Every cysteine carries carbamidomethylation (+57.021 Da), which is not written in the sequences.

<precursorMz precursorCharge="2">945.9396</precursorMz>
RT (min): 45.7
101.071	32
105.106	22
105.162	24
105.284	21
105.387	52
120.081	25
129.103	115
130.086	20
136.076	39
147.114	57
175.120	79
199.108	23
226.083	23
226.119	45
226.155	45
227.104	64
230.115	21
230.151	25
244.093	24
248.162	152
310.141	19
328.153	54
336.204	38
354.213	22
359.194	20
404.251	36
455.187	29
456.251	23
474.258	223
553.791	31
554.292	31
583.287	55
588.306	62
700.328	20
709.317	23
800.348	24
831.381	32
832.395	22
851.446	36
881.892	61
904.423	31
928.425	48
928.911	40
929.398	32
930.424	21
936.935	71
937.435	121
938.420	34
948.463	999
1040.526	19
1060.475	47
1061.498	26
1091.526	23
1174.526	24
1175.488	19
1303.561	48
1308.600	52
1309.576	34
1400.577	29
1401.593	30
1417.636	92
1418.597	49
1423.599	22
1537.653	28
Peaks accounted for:
y1 147.114
y2 248.162
y4 474.258
y5 588.306
y7 831.381
y9 1091.526
y11 1308.600
y12 1423.599
y13 1537.653
y15++ 881.892
b2 226.155
b3 354.213
b5 583.287
b7 800.348
b9 1060.475
b10 1174.526
b11 1303.561
b12 1417.636
b12++ 709.317
y1-H2O 129.103
y1-NH3 130.086
y2-H2O 230.151
y3-H2O 359.194
y4-H2O 456.251
y6-NH3 700.328
b3-H2O 336.204
b8-H2O 929.398
b12-NH3 1400.577
precursor-H2O++ 936.935
precursor-NH3++ 937.435
internal PE-CO 199.108
internal NE-H2O 226.083
internal PQ 226.119
internal PE 227.104
internal NE 244.093
internal PET-H2O 310.141
internal PET 328.153
internal PQND 455.187
imm(Q) 101.071
imm(F) 120.081
Putative peptide: KPQNDGCFLNENPETK
Certainty: confident, 99%
Formula: C79H123N23O29S | Theoretical neutral mass: 1889.8578 Da | Bond coverage: 12 of 15 | Neutral mass: 1889.865 Da

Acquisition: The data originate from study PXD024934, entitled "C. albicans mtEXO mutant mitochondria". Sample source (organism): Candida albicans. The sample: material: isolated mitochondria; extract: FASP trypsin digest. Peptides were generated by digestion with trypsin. Data were collected with HCD fragmentation on LTQ Orbitrap Elite.